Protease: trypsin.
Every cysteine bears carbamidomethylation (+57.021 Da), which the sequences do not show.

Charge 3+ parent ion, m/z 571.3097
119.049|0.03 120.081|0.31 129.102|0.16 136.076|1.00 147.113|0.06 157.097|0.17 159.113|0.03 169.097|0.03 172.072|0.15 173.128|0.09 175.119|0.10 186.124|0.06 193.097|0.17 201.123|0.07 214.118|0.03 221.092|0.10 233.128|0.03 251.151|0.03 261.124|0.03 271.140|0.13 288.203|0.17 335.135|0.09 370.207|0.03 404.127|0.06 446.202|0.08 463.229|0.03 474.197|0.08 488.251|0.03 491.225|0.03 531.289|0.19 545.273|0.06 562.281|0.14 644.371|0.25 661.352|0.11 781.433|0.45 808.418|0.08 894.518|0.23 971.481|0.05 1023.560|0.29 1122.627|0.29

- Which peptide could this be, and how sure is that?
  #1 VGYGNVVEIHLNELR: very strong

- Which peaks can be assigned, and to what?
  y1 (175.119) | y2 (288.203) | y4 (531.289) | y5 (644.371) | y6 (781.433) | y7 (894.518) | y8 (1023.560) | y9 (1122.627) | b2 (157.097) | b5 (491.225) | b5-17 (474.197) | a2 (129.102) | a5 (463.229) | int(GN) (172.072) | int(NV-28) (186.124) | int(GY-28) (193.097) | int(NV) (214.118) | int(GY) (221.092) | int(IH) (251.151) | int(GNV) (271.140) | int(YGN) (335.135) | int(GNVV) (370.207) | imm Y (136.076)

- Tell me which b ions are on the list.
  b2 and b5.

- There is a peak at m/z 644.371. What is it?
  The annotation at m/z 644.371 is y5, which stands for the last 5 residues (LNELR), charge 1+.

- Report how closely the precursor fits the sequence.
  Compared with the calculated m/z (571.3090), the error amounts to +1.1 ppm.

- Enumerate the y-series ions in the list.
  y1, y2, y4, y5, y6, y7, y8 and y9.